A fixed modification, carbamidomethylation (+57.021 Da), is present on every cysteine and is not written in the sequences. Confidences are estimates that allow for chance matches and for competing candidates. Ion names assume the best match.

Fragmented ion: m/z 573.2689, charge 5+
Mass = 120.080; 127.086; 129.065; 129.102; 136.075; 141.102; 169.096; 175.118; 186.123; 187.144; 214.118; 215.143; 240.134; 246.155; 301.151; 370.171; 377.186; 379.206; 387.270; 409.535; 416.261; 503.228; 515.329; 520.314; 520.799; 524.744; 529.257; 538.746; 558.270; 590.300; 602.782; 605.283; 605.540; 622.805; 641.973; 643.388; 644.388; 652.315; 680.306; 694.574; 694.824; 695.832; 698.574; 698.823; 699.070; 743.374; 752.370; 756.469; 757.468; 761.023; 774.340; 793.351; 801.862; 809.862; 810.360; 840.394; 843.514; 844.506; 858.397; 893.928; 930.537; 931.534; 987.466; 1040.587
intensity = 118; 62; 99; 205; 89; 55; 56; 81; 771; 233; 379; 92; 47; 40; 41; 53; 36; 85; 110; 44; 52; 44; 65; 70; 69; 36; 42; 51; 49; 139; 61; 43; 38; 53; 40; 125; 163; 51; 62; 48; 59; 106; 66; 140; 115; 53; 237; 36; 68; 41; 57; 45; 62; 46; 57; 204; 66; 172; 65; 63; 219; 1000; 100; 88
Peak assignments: y1 175.118; y3 379.206; y6 590.300; y7(2+) 377.186; y8 840.394; y9 987.466; y11(2+) 622.805; y14(2+) 801.862; y15(2+) 858.397; y16(2+) 893.928; y17(3+) 641.973; y21(3+) 761.023; b2 129.065; b11(2+) 538.746; b14(2+) 694.824; b16(2+) 809.862; y14-NH3(2+) 793.351; imm. F 120.080; imm. Y 136.075; b16(2+) 13C 810.360
Best match: AGNTTHSGNVHAIQDDEKFSYGT[Dehydrated]AGFR - good
Modifications: dehydration on T23; Calculated mass: 2861.3117 Da; Bonds covered: 14 of 26; Precursor neutral mass: 2861.308 Da

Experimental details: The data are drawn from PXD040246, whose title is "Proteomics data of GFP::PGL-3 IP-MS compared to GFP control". The biological source of the sample is Caenorhabditis elegans. Conditions of this sample: material: embryos; treatment: heat stress (26 °C); extract: GFP-Trap immunoprecipitation. Digested with trypsin. Run on Orbitrap Exploris 480, fragmented with HCD.